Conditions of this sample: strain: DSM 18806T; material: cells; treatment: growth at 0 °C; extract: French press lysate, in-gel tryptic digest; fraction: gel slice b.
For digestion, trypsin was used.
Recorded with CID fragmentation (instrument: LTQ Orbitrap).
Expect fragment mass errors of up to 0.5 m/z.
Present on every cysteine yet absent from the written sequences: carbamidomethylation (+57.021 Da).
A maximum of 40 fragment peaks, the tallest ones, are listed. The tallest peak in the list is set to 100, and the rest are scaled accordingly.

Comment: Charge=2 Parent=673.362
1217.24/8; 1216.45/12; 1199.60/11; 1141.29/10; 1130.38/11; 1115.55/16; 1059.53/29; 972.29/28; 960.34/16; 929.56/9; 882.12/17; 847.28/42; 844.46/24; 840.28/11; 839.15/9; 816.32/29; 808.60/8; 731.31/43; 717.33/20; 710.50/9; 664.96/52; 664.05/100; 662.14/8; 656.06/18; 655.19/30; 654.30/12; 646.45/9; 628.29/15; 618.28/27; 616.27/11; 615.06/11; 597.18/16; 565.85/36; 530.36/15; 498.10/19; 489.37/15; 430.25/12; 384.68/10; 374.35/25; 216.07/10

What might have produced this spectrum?
1. NTASQILEDARK - firm

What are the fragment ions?
ion	m/z
y3	374.35
y4	489.37
y5	618.28
y6	731.31
y7	844.46
y9	1059.53
y9^2	530.36
y10	1130.38
y10^2	565.85
y11^2	616.27
b2	216.07
b11	1199.60
b6-18	597.18
b7-18	710.50
b8-17	840.28
b9 or y8	972.29
parent-18^2	664.05